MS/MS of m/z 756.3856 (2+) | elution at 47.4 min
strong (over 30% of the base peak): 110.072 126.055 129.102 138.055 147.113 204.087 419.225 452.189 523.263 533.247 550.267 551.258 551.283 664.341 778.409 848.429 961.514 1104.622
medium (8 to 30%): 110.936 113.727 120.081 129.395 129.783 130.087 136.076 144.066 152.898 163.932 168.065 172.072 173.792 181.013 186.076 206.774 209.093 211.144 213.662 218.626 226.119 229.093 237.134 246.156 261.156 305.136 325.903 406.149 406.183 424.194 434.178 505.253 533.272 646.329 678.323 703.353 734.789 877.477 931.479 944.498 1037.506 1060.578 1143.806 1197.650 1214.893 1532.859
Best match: EGQHVIGLQMGTNK [very high]
Formula: C63H106N20O21S | Mass error: +0.3 ppm | Share of listed intensity explained: 52% | Cleavages seen: 9 of 13 | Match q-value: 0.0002
Identified fragments: y1 +K = 147.11, y2 +N = 261.16, y4 +GT = 419.23, y5 +M = 550.27, y6 +Q = 678.32, y8 +GL = 848.43, y9 +I = 961.51, y10 +V = 1060.58, y11 +H = 1197.65, b4 = 452.19, b5 +V = 551.26, b6 +I = 664.34, y1-H2O = 129.10, y1-NH3 = 130.09, b4-H2O = 434.18, b5-H2O = 533.25, b6-H2O = 646.33, b7-H2O = 703.35, b9-H2O = 944.50, a4 = 424.19, a5 = 523.26, int(HV) = 237.13, immonium H = 110.07

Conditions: The digestion used trypsin. For these measurements the instrument was Q Exactive.